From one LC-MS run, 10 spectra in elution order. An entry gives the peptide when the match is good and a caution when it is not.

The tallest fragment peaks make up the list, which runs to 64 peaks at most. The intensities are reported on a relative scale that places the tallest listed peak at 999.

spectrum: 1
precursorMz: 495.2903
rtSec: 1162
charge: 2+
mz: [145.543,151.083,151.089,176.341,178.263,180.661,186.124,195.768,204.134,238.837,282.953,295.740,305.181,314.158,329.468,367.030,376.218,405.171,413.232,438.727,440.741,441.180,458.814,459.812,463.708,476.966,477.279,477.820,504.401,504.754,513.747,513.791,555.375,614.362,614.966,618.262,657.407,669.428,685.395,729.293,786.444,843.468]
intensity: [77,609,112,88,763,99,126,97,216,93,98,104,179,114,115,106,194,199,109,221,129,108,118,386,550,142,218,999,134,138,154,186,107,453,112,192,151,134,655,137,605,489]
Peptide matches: {"RLGSTVATGK": 0.90}
Monoisotopic mass: 988.5665 Da
Mass error: -0.5 ppm
Bond coverage: 4 of 9
Protein match: U3 small nucleolar RNA-associated protein 4 homolog (UTP4, Q969X6)
Protein's organism: Homo sapiens
Fragment annotation: 204.134 (y2), 305.181 (y3), 376.218 (y4), 614.362 (b6), 685.395 (b7), 786.444 (b8), 843.468 (b9), 186.124 (y2-18), 413.232 (b9-18^2), 657.407 (a7)

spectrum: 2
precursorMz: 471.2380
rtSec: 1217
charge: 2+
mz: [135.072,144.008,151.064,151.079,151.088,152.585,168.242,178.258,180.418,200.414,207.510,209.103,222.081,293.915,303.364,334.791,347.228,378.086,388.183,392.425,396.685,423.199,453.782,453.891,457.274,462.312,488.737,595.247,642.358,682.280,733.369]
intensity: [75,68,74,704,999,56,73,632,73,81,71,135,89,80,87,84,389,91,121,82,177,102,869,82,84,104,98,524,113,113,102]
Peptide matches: {"HAVDGDSKL": 0.99}
Monoisotopic mass: 940.4614 Da
Mass error: +0.0 ppm
Bond coverage: 4 of 8
Protein match: Rho GTPase-activating protein 32 (ARHGAP32, A7KAX9)
Protein's organism: Homo sapiens
Fragment annotation: 347.228 (y3), 733.369 (y7), 209.103 (b2), 423.199 (b4), 595.247 (b6), 682.280 (b7), 396.685 (b8-18^2), 388.183 (int(GDSK))

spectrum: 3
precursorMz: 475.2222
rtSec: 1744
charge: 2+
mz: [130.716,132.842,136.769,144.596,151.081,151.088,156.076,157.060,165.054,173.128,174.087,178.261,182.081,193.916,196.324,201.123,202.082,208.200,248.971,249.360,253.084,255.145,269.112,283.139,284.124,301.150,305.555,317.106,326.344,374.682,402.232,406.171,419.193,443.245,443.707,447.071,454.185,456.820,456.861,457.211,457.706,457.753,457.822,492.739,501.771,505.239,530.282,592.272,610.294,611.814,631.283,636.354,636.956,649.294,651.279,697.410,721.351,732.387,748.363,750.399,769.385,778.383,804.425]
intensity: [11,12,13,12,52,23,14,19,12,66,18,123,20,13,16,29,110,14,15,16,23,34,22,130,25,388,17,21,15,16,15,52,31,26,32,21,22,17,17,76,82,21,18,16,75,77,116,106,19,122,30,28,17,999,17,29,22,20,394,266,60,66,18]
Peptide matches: {"NSVGSVHSY": 0.99}
Monoisotopic mass: 948.4301 Da
Mass error: -0.3 ppm
Bond coverage: 7 of 8
Protein match: Forkhead box protein J3 (FOXJ3, Q9UPW0)
Protein's organism: Homo sapiens
Fragment annotation: 182.081 (y1), 269.112 (y2), 406.171 (y3), 505.239 (y4), 592.272 (y5), 649.294 (y6), 748.363 (y7), 374.682 (y7^2), 202.082 (b2), 301.150 (b3), 631.283 (y6-18), 283.139 (b3-18), 284.124 (b3-17), 174.087 (a2)

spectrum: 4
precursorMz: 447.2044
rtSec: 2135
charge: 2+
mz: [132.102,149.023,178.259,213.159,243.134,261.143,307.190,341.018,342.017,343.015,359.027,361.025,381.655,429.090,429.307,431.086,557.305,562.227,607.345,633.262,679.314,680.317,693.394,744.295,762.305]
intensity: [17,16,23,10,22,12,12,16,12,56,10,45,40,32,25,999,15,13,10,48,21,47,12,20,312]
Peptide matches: {"HPDPDAEL": 0.45, "REM[Oxidation]EAEL": 0.30, "EERM[Oxidation]AEL": 0.10, "something else": 0.15}
Fragment annotation (top candidate): 132.102 (y1), 261.143 (y2), 562.227 (b5), 633.262 (b6), 762.305 (b7), 381.655 (b7^2), 243.134 (y2-18), 744.295 (b7-18)

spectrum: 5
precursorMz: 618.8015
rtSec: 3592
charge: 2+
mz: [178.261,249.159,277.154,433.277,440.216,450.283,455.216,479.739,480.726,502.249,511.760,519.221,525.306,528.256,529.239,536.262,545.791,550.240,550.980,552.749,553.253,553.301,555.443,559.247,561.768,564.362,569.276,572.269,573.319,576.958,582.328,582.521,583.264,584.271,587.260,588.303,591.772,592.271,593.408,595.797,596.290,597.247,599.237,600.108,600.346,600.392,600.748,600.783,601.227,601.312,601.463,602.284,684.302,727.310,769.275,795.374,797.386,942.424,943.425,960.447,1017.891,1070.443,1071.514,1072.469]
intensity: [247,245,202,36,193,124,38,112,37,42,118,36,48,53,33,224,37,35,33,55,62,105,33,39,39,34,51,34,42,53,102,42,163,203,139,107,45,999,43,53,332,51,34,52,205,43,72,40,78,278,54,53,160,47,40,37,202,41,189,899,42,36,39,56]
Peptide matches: {"IYYIDM[Oxidation]QKF": 0.99}
Monoisotopic mass: 1235.5896 Da
Mass error: -1.0 ppm
Bond coverage: 6 of 8
Protein match: BTB/POZ domain-containing protein KCTD3 (KCTD3, Q9Y597)
Protein's organism: Homo sapiens
Fragment annotation: 569.276 (y4), 684.302 (y5), 797.386 (y6), 960.447 (y7), 480.726 (y7^2), 277.154 (b2), 440.216 (b3), 553.301 (b4), 943.425 (b7), 1071.514 (b8), 536.262 (b8^2), 553.253 (y8-18^2), 249.159 (a2), 525.306 (a4), 519.221 (int(DM[Oxidation]QK))

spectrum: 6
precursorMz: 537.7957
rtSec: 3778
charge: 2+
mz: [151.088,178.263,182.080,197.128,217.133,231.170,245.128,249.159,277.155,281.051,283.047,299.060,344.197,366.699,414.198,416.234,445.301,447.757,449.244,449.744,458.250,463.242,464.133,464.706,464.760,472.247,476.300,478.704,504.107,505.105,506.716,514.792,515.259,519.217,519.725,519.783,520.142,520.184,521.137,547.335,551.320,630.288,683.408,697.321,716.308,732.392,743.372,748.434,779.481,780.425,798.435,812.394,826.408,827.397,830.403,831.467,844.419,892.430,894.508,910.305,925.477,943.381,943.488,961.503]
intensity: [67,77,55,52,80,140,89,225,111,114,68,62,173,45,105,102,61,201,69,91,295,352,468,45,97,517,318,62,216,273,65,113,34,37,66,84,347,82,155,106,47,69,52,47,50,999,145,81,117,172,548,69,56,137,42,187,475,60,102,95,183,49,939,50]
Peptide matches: {"LYDTHITVL": 0.99}
Monoisotopic mass: 1073.5757 Da
Mass error: +1.1 ppm
Bond coverage: 7 of 8
Protein match: Ubiquitin carboxyl-terminal hydrolase 11 (USP11, P51784)
Protein's organism: Homo sapiens
Fragment annotation: 231.170 (y2), 445.301 (y4), 683.408 (y6), 798.435 (y7), 961.503 (y8), 277.155 (b2), 630.288 (b5), 743.372 (b6), 844.419 (b7), 943.488 (b8), 472.247 (b8^2), 780.425 (y7-18), 826.408 (b7-18), 925.477 (b8-18), 463.242 (b8-18^2), 249.159 (a2)
Further peaks fit a co-eluting peptide: FPVPKPIDY [z=2] - 182.080 (y1), 245.128 (b2), 344.197 (b3), 732.392 (y6), 779.481 (b7), 894.508 (b8)

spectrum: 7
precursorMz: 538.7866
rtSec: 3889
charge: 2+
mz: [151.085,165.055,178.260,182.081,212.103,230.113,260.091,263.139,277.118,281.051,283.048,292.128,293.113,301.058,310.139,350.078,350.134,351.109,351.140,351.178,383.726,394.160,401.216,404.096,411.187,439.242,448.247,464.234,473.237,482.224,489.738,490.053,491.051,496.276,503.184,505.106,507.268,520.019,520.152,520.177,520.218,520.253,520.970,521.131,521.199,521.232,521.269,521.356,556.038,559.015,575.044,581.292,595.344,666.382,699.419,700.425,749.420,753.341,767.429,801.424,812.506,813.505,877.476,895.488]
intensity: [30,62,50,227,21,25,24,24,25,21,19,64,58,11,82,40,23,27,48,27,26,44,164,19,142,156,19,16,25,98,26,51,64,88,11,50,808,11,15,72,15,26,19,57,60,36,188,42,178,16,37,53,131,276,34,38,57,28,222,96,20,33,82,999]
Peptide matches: {"LPIGDVATQY": 0.99}
Monoisotopic mass: 1075.5550 Da
Mass error: +3.4 ppm
Bond coverage: 6 of 9
Protein match: T-complex protein 1 subunit eta (CCT7, Q99832)
Protein's organism: Homo sapiens
Fragment annotation: 182.081 (y1), 310.139 (y2), 411.187 (y3), 482.224 (y4), 581.292 (y5), 753.341 (y7), 496.276 (b5), 595.344 (b6), 666.382 (b7), 767.429 (b8), 895.488 (b9), 292.128 (y2-18), 293.113 (y2-17), 394.160 (y3-17), 749.420 (b8-18), 877.476 (b9-18), 212.103 (int(TQ-18)), 230.113 (int(TQ))

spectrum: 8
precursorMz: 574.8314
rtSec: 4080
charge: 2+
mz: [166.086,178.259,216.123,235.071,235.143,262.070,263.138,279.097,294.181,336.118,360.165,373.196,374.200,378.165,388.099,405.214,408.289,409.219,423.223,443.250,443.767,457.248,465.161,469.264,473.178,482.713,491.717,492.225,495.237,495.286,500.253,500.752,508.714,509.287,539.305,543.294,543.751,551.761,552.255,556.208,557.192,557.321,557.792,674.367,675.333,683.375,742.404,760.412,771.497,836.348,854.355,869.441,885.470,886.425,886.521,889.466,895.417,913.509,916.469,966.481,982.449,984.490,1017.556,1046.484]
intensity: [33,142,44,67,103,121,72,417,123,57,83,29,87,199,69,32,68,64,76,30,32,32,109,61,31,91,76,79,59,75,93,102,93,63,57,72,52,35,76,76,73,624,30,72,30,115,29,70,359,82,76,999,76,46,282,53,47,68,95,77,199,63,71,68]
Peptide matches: {"VYDPSLKTLL": 0.90}
Monoisotopic mass: 1147.6489 Da
Mass error: -0.5 ppm
Bond coverage: 4 of 9
Protein match: Metastasis-associated protein MTA3 (MTA3, Q9BTC8)
Protein's organism: Homo sapiens
Fragment annotation: 771.497 (y7), 886.521 (y8), 443.767 (y8^2), 263.138 (b2), 378.165 (b3), 675.333 (b6), 1017.556 (b9), 509.287 (b9^2), 235.143 (a2)

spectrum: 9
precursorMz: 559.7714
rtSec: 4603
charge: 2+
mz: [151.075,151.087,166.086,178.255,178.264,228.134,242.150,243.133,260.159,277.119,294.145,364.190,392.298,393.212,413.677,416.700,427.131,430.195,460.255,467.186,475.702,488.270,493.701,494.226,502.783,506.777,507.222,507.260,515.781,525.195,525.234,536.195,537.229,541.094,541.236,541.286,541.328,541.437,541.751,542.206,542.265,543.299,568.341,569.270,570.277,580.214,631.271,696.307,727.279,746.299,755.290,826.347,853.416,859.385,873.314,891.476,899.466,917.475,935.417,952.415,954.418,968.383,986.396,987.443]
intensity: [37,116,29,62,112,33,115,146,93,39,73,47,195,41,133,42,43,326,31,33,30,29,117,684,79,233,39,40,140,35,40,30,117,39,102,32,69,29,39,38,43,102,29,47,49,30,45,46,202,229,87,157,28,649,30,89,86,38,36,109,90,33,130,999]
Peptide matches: {"VPFDGDDIQL": 0.90}
Monoisotopic mass: 1117.5292 Da
Mass error: -0.8 ppm
Bond coverage: 4 of 9
Protein match: Dolichyl-diphosphooligosaccharide--protein glycosyltransferase 48 kDa subunit (DDOST, P39656)
Protein's organism: Homo sapiens
Fragment annotation: 260.159 (y2), 488.270 (y4), 631.271 (b6), 746.299 (b7), 859.385 (b8), 987.443 (b9), 242.150 (y2-18), 243.133 (y2-17)

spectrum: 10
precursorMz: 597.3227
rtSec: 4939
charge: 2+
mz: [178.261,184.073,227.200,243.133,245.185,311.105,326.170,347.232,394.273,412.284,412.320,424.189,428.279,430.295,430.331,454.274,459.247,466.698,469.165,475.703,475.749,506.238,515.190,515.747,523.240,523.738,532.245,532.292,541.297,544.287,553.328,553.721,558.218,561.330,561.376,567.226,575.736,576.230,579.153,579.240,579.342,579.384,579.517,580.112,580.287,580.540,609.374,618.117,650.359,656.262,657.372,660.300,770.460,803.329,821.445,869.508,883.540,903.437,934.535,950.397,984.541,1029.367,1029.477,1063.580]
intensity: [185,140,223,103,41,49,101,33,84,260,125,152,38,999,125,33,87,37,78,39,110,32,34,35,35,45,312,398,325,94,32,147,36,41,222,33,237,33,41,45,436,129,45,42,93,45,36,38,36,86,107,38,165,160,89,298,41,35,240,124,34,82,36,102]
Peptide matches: {"M[Oxidation]YLLILQHF": 0.90}
Monoisotopic mass: 1192.6315 Da
Mass error: -0.5 ppm
Bond coverage: 4 of 8
Protein match: Nucleotide-binding oligomerization domain-containing protein 2 (NOD2, Q9HC29)
Protein's organism: Homo sapiens
Fragment annotation: 544.287 (y4), 657.372 (y5), 770.460 (y6), 883.540 (y7), 311.105 (b2), 424.189 (b3), 650.359 (b5)

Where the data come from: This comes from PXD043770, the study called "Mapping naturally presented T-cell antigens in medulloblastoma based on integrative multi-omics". The specimen is from Homo sapiens. The sample: material: brain tumor tissue; clinical group: medulloblastoma; extract: HLA class I immunoprecipitation (W6/32). The peptides went into the measurement without being digested by a protease. Mass spectrometer: Orbitrap Fusion Lumos. Fragmentation method: CID.